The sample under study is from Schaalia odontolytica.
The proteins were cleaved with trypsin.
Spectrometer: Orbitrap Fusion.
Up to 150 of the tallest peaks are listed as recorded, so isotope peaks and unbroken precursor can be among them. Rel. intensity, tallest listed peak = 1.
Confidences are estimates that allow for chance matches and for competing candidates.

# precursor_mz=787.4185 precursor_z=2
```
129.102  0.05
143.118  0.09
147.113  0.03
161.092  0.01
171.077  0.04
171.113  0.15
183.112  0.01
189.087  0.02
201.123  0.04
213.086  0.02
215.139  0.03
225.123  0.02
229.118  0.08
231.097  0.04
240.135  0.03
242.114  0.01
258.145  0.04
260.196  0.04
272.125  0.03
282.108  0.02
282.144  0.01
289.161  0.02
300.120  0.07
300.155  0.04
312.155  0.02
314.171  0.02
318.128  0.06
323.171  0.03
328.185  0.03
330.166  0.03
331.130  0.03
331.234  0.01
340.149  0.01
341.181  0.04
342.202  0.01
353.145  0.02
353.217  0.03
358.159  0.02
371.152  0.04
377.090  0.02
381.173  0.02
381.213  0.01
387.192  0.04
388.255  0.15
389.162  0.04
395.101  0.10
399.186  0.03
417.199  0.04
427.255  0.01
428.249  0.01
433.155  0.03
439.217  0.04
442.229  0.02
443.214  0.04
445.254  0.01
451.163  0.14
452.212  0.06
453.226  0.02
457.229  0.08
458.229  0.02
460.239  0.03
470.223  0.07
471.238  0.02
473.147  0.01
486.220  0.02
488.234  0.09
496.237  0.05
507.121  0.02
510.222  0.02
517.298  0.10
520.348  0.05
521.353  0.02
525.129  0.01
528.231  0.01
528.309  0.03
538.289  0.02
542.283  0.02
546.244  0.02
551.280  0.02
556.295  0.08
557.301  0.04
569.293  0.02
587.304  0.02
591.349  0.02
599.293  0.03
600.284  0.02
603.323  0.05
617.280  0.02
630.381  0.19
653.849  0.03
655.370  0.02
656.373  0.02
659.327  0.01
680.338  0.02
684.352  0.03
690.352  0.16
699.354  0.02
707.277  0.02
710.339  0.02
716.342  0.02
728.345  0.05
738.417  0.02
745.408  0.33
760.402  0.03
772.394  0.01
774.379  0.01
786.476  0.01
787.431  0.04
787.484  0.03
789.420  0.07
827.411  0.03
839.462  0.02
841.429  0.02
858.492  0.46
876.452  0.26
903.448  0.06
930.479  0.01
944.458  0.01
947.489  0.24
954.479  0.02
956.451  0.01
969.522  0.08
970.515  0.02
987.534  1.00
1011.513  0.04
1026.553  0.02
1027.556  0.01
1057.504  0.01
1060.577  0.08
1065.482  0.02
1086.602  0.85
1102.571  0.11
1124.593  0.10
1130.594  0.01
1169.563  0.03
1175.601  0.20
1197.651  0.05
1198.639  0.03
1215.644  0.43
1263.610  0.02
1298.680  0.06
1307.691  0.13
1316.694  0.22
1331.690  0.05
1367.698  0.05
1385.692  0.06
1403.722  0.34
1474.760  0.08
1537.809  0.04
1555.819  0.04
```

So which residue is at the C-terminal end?
Lysine (K)

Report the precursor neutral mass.
That works out to 1572.822 Da: (m/z − 1.00728) × 2.

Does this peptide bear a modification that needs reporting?
Negative.

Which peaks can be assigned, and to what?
{"147.113": "y1", "260.196": "y2", "331.234": "y3", "388.255": "y4", "517.298": "y5", "630.381": "y6", "745.408": "y7", "858.492": "y8", "987.534": "y9", "1086.602": "y10", "1215.644": "y11", "1316.694": "y12", "1403.722": "y13", "1474.760": "y14", "171.113": "b2", "258.145": "b3", "488.234": "b5", "587.304": "b6", "716.342": "b7", "944.458": "b9", "129.102": "y1-H2O", "969.522": "y9-H2O", "1298.680": "y12-H2O", "240.135": "b3-H2O", "341.181": "b4-H2O", "470.223": "b5-H2O", "569.293": "b6-H2O", "143.118": "a2", "460.239": "a5", "161.092": "int(ST-CO)", "171.077": "int(ST-H2O)", "189.087": "int(ST)", "201.123": "int(EV-CO)", "213.086": "int(TE-H2O)", "229.118": "int(EV)", "231.097": "int(TE)", "282.144": "int(LEG-H2O)", "300.120": "int(STE-H2O)", "300.155": "int(LEG)", "312.155": "int(TEV-H2O)", "318.128": "int(STE)", "330.166": "int(TEV)", "340.149": "int(EVE-H2O)", "342.202": "int(VEL)", "358.159": "int(EVE)", "417.199": "int(STEV)", "457.229": "int(VELD)", "458.229": "int(VELD) iso1"}

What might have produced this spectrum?
#1 VASTEVELDLEGALK (confidence 0.99)

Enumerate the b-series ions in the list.
b2, b3, b5, b6, b7 and b9.

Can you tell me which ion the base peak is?
The peak at m/z 987.534 belongs to y9, i.e. the last 9 residues (ELDLEGALK), charge 1+.